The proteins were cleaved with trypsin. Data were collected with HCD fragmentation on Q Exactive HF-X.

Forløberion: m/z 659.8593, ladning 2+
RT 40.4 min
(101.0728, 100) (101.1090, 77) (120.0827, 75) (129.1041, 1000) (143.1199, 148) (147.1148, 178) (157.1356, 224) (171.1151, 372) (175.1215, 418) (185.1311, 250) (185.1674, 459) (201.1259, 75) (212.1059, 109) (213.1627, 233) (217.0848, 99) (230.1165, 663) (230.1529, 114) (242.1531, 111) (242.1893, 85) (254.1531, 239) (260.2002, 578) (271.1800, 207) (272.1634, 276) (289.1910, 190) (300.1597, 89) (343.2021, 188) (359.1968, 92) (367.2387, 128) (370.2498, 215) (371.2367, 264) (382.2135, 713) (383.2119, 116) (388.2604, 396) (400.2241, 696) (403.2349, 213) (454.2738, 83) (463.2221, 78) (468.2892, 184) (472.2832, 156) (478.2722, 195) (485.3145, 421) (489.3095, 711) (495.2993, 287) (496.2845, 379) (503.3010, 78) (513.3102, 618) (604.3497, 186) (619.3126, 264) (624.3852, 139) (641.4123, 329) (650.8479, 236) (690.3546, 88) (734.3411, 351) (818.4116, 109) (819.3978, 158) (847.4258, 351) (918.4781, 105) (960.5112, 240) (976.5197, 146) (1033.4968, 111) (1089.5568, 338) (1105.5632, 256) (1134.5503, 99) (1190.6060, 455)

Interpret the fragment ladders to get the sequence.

Precursor record: m/z 659.8593 | charge 2+ | neutral mass 1317.704 Da.

The y-ion series, read from the C-terminus, with a start of 19.018 (water plus a proton):
y1 175.1215: +156.1037 = R
y3 403.2349: +228.1134 = tentatively D + L/I, or E + V, order unknown
y5 619.3126: +216.0777 = tentatively D + T, or E + S, order unknown
y6 734.3411: +115.0285 = D
y7 847.4258: +113.0847 = L/I
y8 960.5112: +113.0854 = L/I
y9 1089.5568: +129.0456 = E
y10 1190.6060: +101.0492 = T
Beyond the last y ion, up to the whole peptide (MH+): 128.11 = K

Beginning at a proton (1.007), read the b ions from the N-terminus:
b2 230.1529: +229.1456 = tentatively K + T, order unknown
b3 359.1968: +129.0439 = E
b4 472.2832: +113.0864 = L/I

Reading, N- to C-terminus: KTELLD(216.0777 Da)(228.1134 Da)R (unresolved stretches are given as masses). L stands for leucine or isoleucine, which have the same mass.

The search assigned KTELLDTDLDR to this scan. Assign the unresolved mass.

216.0777: TD, 216.075 by calculation
228.1134: LD, 228.111 by calculation
The peptide's calculated mass is 1317.678 Da.

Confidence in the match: 90%
Ions assigned: 175.1215 y1+ +R, 403.2349 y3+ +LD, 619.3126 y5+ +TD, 734.3411 y6+ +D, 847.4258 y7+ +L, 960.5112 y8+ +L, 1089.5568 y9+ +E, 1190.6060 y10+ +T, 230.1529 b2+ +KT, 359.1968 b3+ +E, 472.2832 b4+ +L, 454.2738 b4-H2O+, 101.1090 a1+, 650.8479 precursor-H2O++